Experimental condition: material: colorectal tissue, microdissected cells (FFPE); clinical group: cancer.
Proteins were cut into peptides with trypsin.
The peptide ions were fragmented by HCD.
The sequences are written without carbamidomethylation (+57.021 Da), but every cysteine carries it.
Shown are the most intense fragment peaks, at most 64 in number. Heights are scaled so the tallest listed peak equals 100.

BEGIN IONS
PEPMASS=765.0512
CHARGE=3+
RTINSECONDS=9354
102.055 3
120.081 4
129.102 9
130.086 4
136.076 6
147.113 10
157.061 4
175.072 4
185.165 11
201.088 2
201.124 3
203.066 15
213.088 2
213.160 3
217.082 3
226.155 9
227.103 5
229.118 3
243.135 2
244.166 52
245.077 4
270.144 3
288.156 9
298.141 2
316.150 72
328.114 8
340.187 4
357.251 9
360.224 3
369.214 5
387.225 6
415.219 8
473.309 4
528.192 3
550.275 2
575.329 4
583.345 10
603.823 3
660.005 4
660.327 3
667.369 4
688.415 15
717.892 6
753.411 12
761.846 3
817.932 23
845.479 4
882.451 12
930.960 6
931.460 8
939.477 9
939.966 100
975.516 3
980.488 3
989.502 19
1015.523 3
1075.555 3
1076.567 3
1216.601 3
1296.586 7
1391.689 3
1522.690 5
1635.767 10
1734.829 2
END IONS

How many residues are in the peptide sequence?
Its length is 20 residues.

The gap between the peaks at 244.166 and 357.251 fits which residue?
The step is 113.085; leucine or isoleucine (L/I) has residue mass 113.084 and matches it.

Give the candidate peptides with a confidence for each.
SDLVN[+0.9840]EEATGQFRVYPELPK
Match probability: 99%
Also possible: none

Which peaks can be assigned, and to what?
y1 at 147.11, y2 at 244.17, y3 at 357.25, y5 at 583.35, y7 at 845.48, y11^2 at 667.37, y12^2 at 717.89, y13^2 at 753.41, y14^2 at 817.93, y15^2 at 882.45, y16^2 at 939.97, y17^2 at 989.50, y17^3 at 660.01, b2 at 203.07, b3 at 316.15, b4 at 415.22, y1-H2O at 129.10, y1-NH3 at 130.09, y2-H2O at 226.16, y16-H2O^2 at 930.96, y16-NH3^2 at 931.46, y17-H2O^2 at 980.49, b3-H2O at 298.14, a2 at 175.07, a3 at 288.16, a4 at 387.23, internal LV-CO at 185.17, internal EA at 201.09, internal DL-CO at 201.12, internal LV at 213.16, internal N[+0.9840]E-CO at 217.08, internal PE at 227.10, internal DL at 229.12, internal EL at 243.14, internal N[+0.9840]E at 245.08, internal PEL at 340.19, immonium E at 102.06, immonium F at 120.08, immonium Y at 136.08